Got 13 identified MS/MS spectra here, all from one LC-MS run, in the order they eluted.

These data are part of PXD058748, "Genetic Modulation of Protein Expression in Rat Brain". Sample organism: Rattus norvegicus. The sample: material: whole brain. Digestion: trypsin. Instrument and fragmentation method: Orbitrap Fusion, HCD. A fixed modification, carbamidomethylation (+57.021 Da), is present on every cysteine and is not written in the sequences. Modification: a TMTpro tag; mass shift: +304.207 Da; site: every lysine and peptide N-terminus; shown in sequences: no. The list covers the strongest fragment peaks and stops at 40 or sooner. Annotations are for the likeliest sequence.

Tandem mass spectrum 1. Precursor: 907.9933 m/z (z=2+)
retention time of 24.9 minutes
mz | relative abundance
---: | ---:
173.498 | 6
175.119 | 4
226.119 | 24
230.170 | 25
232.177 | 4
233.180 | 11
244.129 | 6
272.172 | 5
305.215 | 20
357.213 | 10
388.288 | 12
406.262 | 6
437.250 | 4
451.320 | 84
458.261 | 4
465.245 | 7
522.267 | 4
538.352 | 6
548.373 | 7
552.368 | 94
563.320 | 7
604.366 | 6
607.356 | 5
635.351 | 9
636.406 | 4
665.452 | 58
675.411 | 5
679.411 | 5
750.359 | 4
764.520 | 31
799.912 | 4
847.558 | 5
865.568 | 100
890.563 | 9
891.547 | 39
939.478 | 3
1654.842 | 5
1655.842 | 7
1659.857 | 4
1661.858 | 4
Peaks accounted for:
m/z 305.215: tag ion
m/z 406.262: b1
m/z 451.320: y1
m/z 538.352: y2
m/z 675.411: y3
Putative peptide: TMGCLATTHSK
ID confidence: 0.90
Precursor neutral mass: 1813.972 Da; Order not shown by the fragments: M2-T8

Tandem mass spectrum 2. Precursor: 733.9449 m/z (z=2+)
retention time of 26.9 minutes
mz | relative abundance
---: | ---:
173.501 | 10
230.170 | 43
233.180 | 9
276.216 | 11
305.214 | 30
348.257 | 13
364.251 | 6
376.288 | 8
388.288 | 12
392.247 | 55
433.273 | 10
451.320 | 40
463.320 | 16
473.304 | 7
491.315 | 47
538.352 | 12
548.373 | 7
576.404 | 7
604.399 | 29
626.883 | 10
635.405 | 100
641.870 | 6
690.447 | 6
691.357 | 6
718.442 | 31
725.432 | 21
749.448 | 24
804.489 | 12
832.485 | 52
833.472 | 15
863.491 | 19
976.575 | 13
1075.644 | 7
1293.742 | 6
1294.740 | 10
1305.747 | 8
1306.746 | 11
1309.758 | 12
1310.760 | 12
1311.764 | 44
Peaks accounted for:
m/z 305.214: tag ion
m/z 364.251: a1
m/z 392.247: b1
m/z 451.320: y1
m/z 463.320: a2
m/z 473.304: b2-H2O
m/z 491.315: b2
m/z 538.352: y2
m/z 576.404: a3
m/z 604.399: b3
m/z 635.405: y3
m/z 690.447: a4
m/z 718.442: b4
m/z 725.432: precursor-NH3(2+)
m/z 749.448: y4
m/z 804.489: a5
m/z 832.485: b5
m/z 863.491: y5
m/z 976.575: y6
m/z 1075.644: y7
Putative peptide: SVLNNPSK
ID confidence: 0.99
Precursor neutral mass: 1465.875 Da; Order not shown by the fragments: none

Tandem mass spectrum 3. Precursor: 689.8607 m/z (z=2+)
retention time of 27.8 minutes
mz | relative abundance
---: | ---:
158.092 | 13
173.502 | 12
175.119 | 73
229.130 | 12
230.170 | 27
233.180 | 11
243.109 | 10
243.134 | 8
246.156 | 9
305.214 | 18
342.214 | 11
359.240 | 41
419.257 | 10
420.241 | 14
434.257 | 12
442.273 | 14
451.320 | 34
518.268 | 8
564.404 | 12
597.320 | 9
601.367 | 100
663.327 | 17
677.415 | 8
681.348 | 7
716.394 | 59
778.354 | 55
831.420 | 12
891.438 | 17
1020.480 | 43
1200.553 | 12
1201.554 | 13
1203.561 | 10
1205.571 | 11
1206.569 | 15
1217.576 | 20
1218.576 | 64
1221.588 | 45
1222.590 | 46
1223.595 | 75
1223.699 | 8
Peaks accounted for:
m/z 158.092: y1-NH3
m/z 175.119: y1
m/z 229.130: y2-NH3
m/z 243.134: internal LE
m/z 246.156: y2
m/z 305.214: tag ion
m/z 342.214: y3-NH3
m/z 359.240: y3
m/z 419.257: b1
m/z 601.367: y5
m/z 663.327: b3
m/z 681.348: precursor-NH3(2+)
m/z 716.394: y6
m/z 778.354: b4
m/z 831.420: y7
m/z 891.438: b5
m/z 1020.480: b6
Putative peptide: NEDDLELAR
ID confidence: 0.99
Precursor neutral mass: 1377.707 Da; Order not shown by the fragments: none

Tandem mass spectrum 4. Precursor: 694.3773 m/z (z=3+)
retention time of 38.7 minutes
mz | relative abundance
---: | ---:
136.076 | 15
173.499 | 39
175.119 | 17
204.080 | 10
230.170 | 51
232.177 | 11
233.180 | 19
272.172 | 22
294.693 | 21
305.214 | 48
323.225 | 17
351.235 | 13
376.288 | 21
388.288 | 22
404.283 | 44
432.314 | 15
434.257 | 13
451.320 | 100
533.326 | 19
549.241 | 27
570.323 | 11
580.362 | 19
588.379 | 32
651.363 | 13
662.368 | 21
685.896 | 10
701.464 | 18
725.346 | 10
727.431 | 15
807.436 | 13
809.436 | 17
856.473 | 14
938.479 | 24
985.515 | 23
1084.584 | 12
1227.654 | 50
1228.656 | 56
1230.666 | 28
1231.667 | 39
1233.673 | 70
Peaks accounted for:
m/z 294.693: y2(2+)
m/z 305.214: tag ion
m/z 351.235: y3(2+)
m/z 434.257: b1
m/z 451.320: y1
m/z 588.379: y2
m/z 701.464: y3
m/z 725.346: b4
Putative peptide: EGSM(+15.99)ENEIAVLHK
ID confidence: 0.90
Precursor neutral mass: 2080.110 Da; Order not shown by the fragments: G2-M4, E5-V10

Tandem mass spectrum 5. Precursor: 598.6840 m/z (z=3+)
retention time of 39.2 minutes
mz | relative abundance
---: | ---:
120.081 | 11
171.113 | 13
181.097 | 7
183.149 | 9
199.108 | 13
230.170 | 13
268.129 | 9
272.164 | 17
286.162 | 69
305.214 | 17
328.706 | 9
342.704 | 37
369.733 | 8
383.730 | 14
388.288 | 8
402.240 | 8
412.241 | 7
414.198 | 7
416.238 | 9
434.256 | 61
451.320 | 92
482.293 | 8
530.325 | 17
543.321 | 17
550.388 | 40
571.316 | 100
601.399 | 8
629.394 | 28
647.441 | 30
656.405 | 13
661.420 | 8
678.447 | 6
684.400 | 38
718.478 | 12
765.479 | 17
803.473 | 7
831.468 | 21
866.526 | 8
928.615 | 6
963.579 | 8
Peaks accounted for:
m/z 120.081: immonium F
m/z 171.113: internal PT-CO
m/z 181.097: internal PT-H2O
m/z 199.108: internal PT
m/z 286.162: b2(2+)
m/z 305.214: tag ion
m/z 342.704: b3(2+)
m/z 414.198: internal PTSQ
m/z 416.238: b4(2+)
m/z 434.256: b1
m/z 451.320: y1
m/z 482.293: y6(2+)
m/z 543.321: a2
m/z 550.388: y2
m/z 571.316: b2
m/z 656.405: a3
m/z 661.420: y3-NH3
m/z 678.447: y3
m/z 684.400: b3
m/z 765.479: y4
m/z 803.473: a4
m/z 831.468: b4
m/z 866.526: y5
m/z 963.579: y6
Putative peptide: EHLFPTSQVK
ID confidence: 0.99
Precursor neutral mass: 1793.030 Da; Order not shown by the fragments: none

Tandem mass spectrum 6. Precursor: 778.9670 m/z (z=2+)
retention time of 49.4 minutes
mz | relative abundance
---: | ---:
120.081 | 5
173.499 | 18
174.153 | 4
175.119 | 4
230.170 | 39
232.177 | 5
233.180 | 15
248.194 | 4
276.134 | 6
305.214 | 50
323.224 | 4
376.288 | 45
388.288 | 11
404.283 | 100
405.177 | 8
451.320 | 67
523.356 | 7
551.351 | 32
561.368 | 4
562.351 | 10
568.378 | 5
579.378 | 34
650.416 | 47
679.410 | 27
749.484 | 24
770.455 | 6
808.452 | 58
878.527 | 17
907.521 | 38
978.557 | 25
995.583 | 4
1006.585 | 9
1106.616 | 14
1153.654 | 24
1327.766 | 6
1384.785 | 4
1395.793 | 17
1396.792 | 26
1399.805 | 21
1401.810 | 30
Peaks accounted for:
m/z 120.081: immonium F
m/z 276.134: internal FQ
m/z 305.214: tag ion
m/z 376.288: a1
m/z 404.283: b1
m/z 405.177: internal FQE
m/z 451.320: y1
m/z 523.356: a2
m/z 551.351: b2
m/z 561.368: y2-H2O
m/z 562.351: y2-NH3
m/z 579.378: y2
m/z 650.416: y3
m/z 679.410: b3
m/z 749.484: y4
m/z 770.455: precursor-NH3(2+)
m/z 808.452: b4
m/z 878.527: y5
m/z 907.521: b5
m/z 978.557: b6
m/z 1006.585: y6
m/z 1106.616: b7
m/z 1153.654: y7
Putative peptide: VFQEVAQK
ID confidence: 0.99
Precursor neutral mass: 1555.919 Da; Order not shown by the fragments: none

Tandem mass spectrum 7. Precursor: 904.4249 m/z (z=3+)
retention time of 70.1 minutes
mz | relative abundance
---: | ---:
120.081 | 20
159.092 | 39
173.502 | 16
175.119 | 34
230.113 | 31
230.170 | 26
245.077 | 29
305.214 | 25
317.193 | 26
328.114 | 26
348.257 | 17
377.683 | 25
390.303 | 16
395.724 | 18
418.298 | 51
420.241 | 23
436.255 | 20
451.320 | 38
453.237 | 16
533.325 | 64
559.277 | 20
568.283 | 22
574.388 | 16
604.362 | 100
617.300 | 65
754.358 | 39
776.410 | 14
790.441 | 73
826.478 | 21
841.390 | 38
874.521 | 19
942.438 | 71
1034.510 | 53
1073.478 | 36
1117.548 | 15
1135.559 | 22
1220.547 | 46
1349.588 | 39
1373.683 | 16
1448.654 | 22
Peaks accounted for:
m/z 120.081: immonium F
m/z 159.092: immonium W
m/z 175.119: y1
m/z 230.113: internal TQ
m/z 245.077: internal DE
m/z 305.214: tag ion
m/z 317.193: y3
m/z 377.683: y7(2+)
m/z 390.303: a1
m/z 418.298: b1
m/z 533.325: b2
m/z 604.362: b3
m/z 617.300: y6
m/z 754.358: y7
m/z 790.441: b4
m/z 841.390: y8
m/z 942.438: y9
m/z 1034.510: b6
m/z 1073.478: y10
m/z 1117.548: b7-H2O
m/z 1135.559: b7
m/z 1220.547: y11
m/z 1349.588: y12
m/z 1448.654: y13
Putative peptide: LDAWDETQVEFMTSHGNEAAR
ID confidence: 0.99
Precursor neutral mass: 2710.253 Da; Order not shown by the fragments: D5-E6, G16-E18

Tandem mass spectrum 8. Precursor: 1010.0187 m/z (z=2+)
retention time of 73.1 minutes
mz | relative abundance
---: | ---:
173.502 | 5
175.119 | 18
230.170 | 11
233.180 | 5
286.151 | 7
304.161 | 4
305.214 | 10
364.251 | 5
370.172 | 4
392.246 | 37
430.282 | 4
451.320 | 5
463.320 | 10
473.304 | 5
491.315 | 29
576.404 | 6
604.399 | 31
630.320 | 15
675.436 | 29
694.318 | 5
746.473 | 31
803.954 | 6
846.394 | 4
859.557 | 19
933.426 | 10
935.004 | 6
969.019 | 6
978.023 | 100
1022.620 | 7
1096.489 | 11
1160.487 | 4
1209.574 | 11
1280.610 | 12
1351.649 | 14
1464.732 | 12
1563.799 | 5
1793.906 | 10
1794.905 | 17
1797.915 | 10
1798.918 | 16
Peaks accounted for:
m/z 175.119: y1
m/z 286.151: y2-H2O
m/z 304.161: y2
m/z 305.214: tag ion
m/z 364.251: a1
m/z 392.246: b1
m/z 463.320: a2
m/z 473.304: b2-H2O
m/z 491.315: b2
m/z 576.404: a3
m/z 604.399: b3
m/z 630.320: y6-CH4SO
m/z 675.436: b4
m/z 694.318: y6
m/z 746.473: b5
m/z 846.394: y8-CH4SO
m/z 859.557: b6
m/z 933.426: y9-CH4SO
m/z 978.023: precursor-CH4SO(2+)
m/z 1022.620: b7
m/z 1096.489: y10-CH4SO
m/z 1160.487: y10
m/z 1209.574: y11-CH4SO
m/z 1280.610: y12-CH4SO
m/z 1351.649: y13-CH4SO
m/z 1464.732: y14-CH4SO
m/z 1563.799: y15-CH4SO
Putative peptide: SVLAALYSSEGSVM(+15.99)ER
ID confidence: 0.99
Precursor neutral mass: 2018.023 Da; Order not shown by the fragments: S8-E10, G11-M14

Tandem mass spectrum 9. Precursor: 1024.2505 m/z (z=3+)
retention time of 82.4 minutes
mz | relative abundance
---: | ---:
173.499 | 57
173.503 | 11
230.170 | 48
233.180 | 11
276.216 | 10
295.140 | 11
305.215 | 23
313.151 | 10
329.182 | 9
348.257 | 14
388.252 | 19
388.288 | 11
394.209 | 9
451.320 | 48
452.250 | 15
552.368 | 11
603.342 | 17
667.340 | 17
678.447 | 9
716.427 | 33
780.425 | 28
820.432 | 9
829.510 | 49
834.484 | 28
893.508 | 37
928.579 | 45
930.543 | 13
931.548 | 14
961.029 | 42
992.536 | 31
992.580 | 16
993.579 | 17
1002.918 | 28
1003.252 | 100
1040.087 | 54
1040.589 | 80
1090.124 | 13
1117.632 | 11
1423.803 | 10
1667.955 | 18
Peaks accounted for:
m/z 305.215: tag ion
m/z 313.151: internal PGAS
m/z 329.182: internal SQL
m/z 451.320: y1
m/z 452.250: b1
m/z 552.368: y2
m/z 603.342: b3-CH4SO
m/z 667.340: b3
m/z 716.427: b4-CH4SO
m/z 780.425: b4
m/z 829.510: b5-CH4SO
m/z 893.508: b5
m/z 928.579: b6-CH4SO
m/z 992.580: b6
m/z 993.579: b6 iso1
m/z 1002.918: precursor-CH4SO(3+)
m/z 1040.087: y17(2+)
m/z 1040.589: y17(2+) iso1
m/z 1117.632: y7
m/z 1667.955: y12
Putative peptide: M(+15.99)SQLLVPGASVPSPLRPWGPQTK
ID confidence: 0.90
Precursor neutral mass: 3069.730 Da; Order not shown by the fragments: S2-Q3, P7-V11, P12-R16, P17-Q21

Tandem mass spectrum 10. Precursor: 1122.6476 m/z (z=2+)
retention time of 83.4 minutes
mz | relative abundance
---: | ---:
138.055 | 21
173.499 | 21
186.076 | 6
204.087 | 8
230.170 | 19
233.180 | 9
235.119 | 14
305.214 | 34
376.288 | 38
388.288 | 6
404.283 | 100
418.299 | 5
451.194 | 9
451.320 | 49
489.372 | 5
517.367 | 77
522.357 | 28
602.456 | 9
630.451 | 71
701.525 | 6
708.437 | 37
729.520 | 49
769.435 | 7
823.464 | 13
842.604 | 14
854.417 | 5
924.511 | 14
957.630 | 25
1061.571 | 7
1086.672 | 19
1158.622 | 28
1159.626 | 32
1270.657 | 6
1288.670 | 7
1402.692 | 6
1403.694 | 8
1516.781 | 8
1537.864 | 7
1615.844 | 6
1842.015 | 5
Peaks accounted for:
m/z 235.119: internal PH
m/z 305.214: tag ion
m/z 376.288: a1
m/z 404.283: b1
m/z 451.194: internal PHTD
m/z 451.320: y1
m/z 489.372: a2
m/z 517.367: b2
m/z 522.357: y2
m/z 602.456: a3
m/z 630.451: b3
m/z 701.525: a4
m/z 708.437: y3
m/z 729.520: b4
m/z 823.464: y4
m/z 842.604: b5
m/z 924.511: y5
m/z 957.630: b6
m/z 1061.571: y6
m/z 1086.672: b7
m/z 1158.622: y7
m/z 1159.626: y7 iso1
m/z 1402.692: y9
m/z 1403.694: y9 iso1
Putative peptide: VLLVIDEPHTDWAK
ID confidence: 0.99
Precursor neutral mass: 2243.281 Da; Order not shown by the fragments: none

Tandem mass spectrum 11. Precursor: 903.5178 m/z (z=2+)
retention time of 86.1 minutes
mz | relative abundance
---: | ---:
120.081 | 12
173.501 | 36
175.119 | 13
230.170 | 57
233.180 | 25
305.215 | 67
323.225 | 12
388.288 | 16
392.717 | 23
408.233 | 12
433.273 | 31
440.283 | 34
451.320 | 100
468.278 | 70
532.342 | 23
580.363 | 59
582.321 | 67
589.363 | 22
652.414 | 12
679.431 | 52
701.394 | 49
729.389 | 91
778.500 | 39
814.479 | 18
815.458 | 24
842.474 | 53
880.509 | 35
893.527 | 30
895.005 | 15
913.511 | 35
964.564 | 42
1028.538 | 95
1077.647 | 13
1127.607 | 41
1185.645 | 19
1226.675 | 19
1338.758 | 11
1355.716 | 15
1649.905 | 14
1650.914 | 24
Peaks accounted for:
m/z 120.081: immonium F
m/z 305.215: tag ion
m/z 440.283: a1
m/z 451.320: y1
m/z 468.278: b1
m/z 580.363: y2
m/z 582.321: b2
m/z 679.431: y3
m/z 701.394: a3
m/z 729.389: b3
m/z 778.500: y4
m/z 814.479: a4
m/z 842.474: b4
m/z 893.527: y5
m/z 895.005: precursor-NH3(2+)
m/z 913.511: b5
m/z 964.564: y6
m/z 1028.538: b6
m/z 1077.647: y7
m/z 1127.607: b7
m/z 1226.675: b8
m/z 1338.758: y9
m/z 1355.716: b9
Putative peptide: YNFIADVVEK
ID confidence: 0.99
Precursor neutral mass: 1805.021 Da; Order not shown by the fragments: none

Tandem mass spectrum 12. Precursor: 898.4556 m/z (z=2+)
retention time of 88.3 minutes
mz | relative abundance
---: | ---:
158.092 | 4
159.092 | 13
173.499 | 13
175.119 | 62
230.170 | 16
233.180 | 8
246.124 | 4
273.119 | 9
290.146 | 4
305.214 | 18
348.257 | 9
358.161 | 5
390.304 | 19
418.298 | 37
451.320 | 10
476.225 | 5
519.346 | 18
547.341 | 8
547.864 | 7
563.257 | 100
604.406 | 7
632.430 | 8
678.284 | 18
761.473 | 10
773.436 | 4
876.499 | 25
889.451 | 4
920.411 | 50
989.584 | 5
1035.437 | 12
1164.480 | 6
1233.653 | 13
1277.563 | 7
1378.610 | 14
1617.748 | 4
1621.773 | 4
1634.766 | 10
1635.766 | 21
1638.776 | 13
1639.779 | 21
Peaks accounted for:
m/z 158.092: y1-NH3
m/z 159.092: immonium W
m/z 175.119: y1
m/z 273.119: y2-NH3
m/z 290.146: y2
m/z 305.214: tag ion
m/z 358.161: internal LED
m/z 390.304: a1
m/z 418.298: b1
m/z 476.225: y3
m/z 519.346: b2
m/z 563.257: y4
m/z 632.430: b3
m/z 678.284: y5
m/z 761.473: b4
m/z 876.499: b5
m/z 889.451: precursor-H2O(2+)
m/z 920.411: y7
m/z 989.584: b6
m/z 1035.437: y8
m/z 1164.480: y9
m/z 1233.653: b8
m/z 1277.563: y10
m/z 1378.610: y11
Putative peptide: LTLEDLEDSWDR
ID confidence: 0.99
Precursor neutral mass: 1794.897 Da; Order not shown by the fragments: none

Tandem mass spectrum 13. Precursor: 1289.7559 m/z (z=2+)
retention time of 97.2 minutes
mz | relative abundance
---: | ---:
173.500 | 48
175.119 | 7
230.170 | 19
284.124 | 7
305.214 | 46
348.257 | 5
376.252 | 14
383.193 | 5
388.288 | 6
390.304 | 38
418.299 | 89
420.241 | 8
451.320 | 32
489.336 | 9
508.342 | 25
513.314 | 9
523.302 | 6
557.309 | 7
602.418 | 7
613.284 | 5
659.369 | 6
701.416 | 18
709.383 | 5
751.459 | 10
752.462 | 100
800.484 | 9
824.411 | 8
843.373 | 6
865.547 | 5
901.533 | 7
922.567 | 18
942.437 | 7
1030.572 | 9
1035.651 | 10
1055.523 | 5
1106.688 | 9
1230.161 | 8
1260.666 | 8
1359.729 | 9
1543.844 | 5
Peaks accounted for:
m/z 284.124: internal PGE
m/z 305.214: tag ion
m/z 383.193: internal PGEV
m/z 390.304: a1
m/z 418.299: b1
m/z 451.320: y1
m/z 508.342: y2
m/z 613.284: internal PGEVTE
m/z 701.416: b4
m/z 752.462: y4
m/z 800.484: b5
m/z 865.547: y5
m/z 901.533: b6
m/z 922.567: y6
m/z 1030.572: b7
m/z 1035.651: y7
m/z 1106.688: y8
m/z 1260.666: b9
m/z 1359.729: b10
m/z 1543.844: b12
Putative peptide: LPGEVTETEVIALGLPFGK
ID confidence: 0.99
Precursor neutral mass: 2577.497 Da; Order not shown by the fragments: P2-E4, T8-E9, P16-F17